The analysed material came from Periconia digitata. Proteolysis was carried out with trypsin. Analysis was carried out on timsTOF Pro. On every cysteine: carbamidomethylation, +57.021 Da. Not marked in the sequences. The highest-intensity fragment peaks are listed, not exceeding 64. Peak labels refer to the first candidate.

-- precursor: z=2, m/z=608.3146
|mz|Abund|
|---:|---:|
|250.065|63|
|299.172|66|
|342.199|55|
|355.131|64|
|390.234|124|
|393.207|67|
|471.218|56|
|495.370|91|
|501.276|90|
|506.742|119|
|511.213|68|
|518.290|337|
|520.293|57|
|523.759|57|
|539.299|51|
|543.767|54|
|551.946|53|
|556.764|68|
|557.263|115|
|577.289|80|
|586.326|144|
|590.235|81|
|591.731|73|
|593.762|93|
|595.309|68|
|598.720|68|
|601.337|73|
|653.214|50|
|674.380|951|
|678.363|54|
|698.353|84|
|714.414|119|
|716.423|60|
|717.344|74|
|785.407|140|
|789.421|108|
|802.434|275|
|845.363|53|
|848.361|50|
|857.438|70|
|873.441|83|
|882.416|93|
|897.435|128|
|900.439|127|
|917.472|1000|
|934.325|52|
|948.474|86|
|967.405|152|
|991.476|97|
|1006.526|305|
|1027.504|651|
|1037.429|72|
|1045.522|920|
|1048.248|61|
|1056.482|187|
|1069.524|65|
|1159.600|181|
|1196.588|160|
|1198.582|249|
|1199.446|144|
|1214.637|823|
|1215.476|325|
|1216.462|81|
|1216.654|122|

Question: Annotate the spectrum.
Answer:
390.234	y4
518.290	y5 +Q
674.380	y7 +GV
802.434	y8 +Q
917.472	y9 +D
1045.522	y10 +Q
299.172	b3 +GIQ
698.353	b7
897.435	b9 +QA
1069.524	b11 +TA
501.276	y5-NH3
785.407	y8-NH3
393.207	y8-NH3^2+
900.439	y9-NH3
1027.504	y10-H2O

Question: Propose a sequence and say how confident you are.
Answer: GIQDQGVQATAK (confident, 99%)

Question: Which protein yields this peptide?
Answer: Probable beta-glucosidase E (PDIGIT_LOCUS1362, A0A9W4U620), residues 279 to 290.

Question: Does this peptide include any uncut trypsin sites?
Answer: Count: 0.